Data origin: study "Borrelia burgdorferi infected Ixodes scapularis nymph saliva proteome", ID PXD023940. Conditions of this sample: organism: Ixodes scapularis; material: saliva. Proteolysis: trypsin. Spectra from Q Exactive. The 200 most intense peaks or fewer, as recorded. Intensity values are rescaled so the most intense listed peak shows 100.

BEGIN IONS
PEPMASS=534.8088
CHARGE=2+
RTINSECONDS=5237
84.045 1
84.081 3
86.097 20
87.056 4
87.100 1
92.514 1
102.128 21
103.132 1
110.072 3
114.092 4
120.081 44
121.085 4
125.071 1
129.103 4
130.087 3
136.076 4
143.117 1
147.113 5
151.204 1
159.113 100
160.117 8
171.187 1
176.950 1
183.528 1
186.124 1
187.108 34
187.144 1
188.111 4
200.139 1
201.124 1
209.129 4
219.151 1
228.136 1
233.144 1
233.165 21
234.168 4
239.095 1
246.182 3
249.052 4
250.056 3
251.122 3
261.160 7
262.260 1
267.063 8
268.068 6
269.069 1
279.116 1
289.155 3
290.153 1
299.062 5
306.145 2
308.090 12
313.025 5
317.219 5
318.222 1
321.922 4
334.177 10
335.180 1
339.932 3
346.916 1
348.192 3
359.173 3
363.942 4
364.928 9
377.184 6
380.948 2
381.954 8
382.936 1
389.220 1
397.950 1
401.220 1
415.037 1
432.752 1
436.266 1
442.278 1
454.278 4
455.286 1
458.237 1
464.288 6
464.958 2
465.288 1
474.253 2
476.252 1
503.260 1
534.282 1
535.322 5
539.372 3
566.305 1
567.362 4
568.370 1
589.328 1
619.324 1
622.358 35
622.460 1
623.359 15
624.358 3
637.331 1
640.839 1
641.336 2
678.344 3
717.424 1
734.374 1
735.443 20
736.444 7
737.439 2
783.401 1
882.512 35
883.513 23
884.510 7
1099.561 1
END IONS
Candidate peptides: {"SVFLSAFAVK": "99%"}
Calculated monoisotopic mass: 1067.6015 Da | Precursor mass error: +1.4 ppm | Matched intensity: 71% | Precursor neutral mass: 1067.603 Da | Order not shown by the fragments: S1-V2, S5-A6
Annotation: y1 147.113, y2 246.182, y3 317.219, y4 464.288, y6 622.358, y7 735.443, y8 882.512, b2 187.108, b3 334.177, y1-H2O 129.103, y1-NH3 130.087, y7-H2O 717.424, y8-H2O++ 432.752, a2 159.113, internal LS 201.124, internal FL-CO 233.165, internal FL 261.160, internal AFA 290.153, internal SAF 306.145, internal FLS 348.192, internal SAFA 377.184, internal AFAV 389.220, immonium K-NH3 84.081, immonium L/I 86.097, immonium F 120.081, immonium L/I M+1 87.100, immonium F M+1 121.085, a2 M+1 160.117, b2 M+1 188.111, internal FL-CO M+1 234.168, y3 M+1 318.222, b3 M+1 335.180, y4 M+1 465.288, y6 M+1 623.359, y6 M+2 624.358, y7 M+1 736.444, y8 M+1 883.513, y8 M+2 884.510